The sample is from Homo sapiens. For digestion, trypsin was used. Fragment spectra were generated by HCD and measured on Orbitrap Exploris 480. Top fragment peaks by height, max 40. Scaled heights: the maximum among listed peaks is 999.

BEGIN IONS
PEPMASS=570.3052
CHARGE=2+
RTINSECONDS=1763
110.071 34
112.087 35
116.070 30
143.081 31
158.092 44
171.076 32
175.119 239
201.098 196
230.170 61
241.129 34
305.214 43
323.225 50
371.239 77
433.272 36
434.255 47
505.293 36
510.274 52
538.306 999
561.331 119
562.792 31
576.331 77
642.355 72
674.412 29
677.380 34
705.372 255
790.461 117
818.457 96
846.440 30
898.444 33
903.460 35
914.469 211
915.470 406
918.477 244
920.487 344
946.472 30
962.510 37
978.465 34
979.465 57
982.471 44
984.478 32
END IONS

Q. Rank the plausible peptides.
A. [+304.2071]-EAAEIM[+15.9949]R, 0.99

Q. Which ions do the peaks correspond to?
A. 538.306 [p-64^2+], 705.372 [b4], 175.119 [y1], 790.461 [a5], 818.457 [b5], 576.331 [b3], 371.239 [y3-64], 642.355 [y6-64], 434.255 [b1], 158.092 [y1-17], 305.214 [cleaved tag], 505.293 [b2], 112.087 [imm. R-17], 677.380 [a4]

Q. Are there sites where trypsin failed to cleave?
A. It has none.